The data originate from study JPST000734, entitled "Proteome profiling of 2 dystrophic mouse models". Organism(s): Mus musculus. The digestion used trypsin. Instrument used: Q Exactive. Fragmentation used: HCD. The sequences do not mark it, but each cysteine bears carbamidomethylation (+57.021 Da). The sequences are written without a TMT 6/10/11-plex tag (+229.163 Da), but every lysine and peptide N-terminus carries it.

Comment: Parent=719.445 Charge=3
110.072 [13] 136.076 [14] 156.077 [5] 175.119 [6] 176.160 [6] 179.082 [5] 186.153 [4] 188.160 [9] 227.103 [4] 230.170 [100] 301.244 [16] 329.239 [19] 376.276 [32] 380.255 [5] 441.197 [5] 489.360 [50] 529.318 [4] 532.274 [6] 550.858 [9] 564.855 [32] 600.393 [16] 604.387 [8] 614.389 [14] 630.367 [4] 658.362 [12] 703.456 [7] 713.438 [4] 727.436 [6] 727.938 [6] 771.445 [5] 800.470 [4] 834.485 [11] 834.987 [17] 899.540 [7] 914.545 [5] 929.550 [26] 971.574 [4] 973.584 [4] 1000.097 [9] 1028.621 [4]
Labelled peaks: 230.170 whole tag | 489.360 y2 | 564.855 b6++ | 376.276 y1 | 929.550 y6 | 329.239 b1 | 834.987 b11++ isotope | 600.393 internal-EIK | 301.244 a1 | 614.389 b7++ | 658.362 b4 | 834.485 b11++ | 604.387 y3 | 703.456 y4 | 727.938 b9++ isotope | 727.436 b9++ | 914.545 y12++ | 441.197 internal-PEVD | 771.445 b5 | 227.103 internal-PE | 713.438 prec-H2O+++ | 1028.621 y7 | 630.367 a4 | 529.318 b3
Proposed sequence: VE[Methyl]GEIKVPEVDIK - more likely than not; else VEGE[Methyl]IKVPEVDIK - less likely
Localization is not certain.
From protein: AHNAK nucleoprotein (Ahnak, E9Q616) | Protein's organism: Mus musculus | Observed mass: 2155.313 Da